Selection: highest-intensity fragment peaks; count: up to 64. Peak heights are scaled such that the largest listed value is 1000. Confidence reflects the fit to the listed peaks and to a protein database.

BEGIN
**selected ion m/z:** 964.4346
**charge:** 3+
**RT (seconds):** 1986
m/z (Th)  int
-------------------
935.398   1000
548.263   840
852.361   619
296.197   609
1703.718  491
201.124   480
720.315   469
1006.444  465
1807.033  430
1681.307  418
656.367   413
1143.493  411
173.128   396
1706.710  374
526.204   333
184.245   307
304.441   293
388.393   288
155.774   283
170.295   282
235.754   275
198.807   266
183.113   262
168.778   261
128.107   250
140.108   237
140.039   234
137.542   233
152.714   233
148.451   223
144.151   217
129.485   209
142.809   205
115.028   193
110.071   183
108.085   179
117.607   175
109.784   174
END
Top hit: VTIANEQM[+15.9949]QSAPNNFSHAGASGDC[+57.0215]GVGR (confidence 0.60) or anything else (confidence 0.40)
Neutral mass: 2890.282 Da
Fragment ions: 548.263 y5 | 720.315 y7 | 935.398 y10 | 1006.444 y11 | 1143.493 y12 | 201.124 b2 | 183.113 b2-H2O | 296.197 b3-H2O | 173.128 a2 | 110.071 imm H

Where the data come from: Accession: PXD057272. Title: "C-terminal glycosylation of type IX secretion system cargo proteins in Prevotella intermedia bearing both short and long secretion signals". Species: Prevotella intermedia ATCC 25611 = DSM 20706. The sample: strain: ATCC 25611; medium: brain-heart infusion and tryptic soy broth with hemin, vitamin K and cysteine; time: 24 h growth. Digestion enzyme: trypsin. These spectra were measured on Orbitrap Fusion Lumos.